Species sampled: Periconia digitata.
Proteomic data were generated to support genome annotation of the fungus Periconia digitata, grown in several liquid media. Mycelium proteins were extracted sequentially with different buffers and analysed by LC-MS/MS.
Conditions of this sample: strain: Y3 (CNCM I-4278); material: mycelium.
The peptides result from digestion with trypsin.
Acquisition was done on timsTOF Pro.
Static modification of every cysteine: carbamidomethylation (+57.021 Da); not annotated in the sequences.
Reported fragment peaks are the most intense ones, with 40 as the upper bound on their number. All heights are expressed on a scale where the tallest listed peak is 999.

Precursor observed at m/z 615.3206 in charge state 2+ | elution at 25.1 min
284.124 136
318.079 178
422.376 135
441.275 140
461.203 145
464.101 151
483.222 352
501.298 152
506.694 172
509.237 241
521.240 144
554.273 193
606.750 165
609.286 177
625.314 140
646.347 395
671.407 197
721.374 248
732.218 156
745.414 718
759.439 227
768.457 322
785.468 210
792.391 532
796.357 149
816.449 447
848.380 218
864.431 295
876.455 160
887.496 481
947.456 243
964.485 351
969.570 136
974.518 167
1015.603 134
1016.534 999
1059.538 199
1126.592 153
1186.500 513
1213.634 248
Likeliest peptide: NVEAAVSAIAER [highly likely]
Calculated mass: 1228.6412 Da; Error: -11.8 ppm; Intensity explained: 29%; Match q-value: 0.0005; From protein: Vacuolar protein sorting-associated protein 9a (PDIGIT_LOCUS5639, A0A9W4XI86); Residues: 629-640; Organism: Periconia digitata; Precursor neutral mass: 1228.627 Da
Peak labels: y6 646.347, y7 745.414, y8 816.449, y9 887.496, y10 1016.534